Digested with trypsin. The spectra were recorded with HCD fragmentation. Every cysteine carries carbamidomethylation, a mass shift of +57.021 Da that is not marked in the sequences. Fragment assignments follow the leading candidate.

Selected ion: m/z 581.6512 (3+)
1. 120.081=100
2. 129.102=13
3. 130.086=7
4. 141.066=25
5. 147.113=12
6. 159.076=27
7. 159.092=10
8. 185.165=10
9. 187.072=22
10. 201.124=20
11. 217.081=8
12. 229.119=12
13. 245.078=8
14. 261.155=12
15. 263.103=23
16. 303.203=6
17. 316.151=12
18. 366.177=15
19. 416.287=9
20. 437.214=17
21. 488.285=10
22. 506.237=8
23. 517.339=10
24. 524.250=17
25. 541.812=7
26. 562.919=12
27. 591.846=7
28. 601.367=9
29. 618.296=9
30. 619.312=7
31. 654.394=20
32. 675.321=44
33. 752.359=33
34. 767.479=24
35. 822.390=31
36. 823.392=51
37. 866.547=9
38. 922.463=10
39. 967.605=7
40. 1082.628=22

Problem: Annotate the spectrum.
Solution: imm. F (120.081), y1-H2O (129.102), y1-NH3 (130.086), y1 (147.113), a2 (159.076), b2 (187.072), y3 (303.203), int VDT (316.151), y4 (416.287), y5 (517.339), y10++ (541.812), y6 (654.394), y7 (767.479), y8 (866.547), y10 (1082.628)

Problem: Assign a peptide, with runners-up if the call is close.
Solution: GEFDLVDTVLHTLGVK (prob. 0.99)
Looks chimeric with: DLHASLDAVFGGNWNK (3+, m/z 581.96): b2 (229.119), y2 (261.155), b3 (366.177), b4 (437.214), b5 (524.250), y5 (618.296), y6 (675.321), b7 (752.359), y7 (822.390), b8 (823.392), b9 (922.463)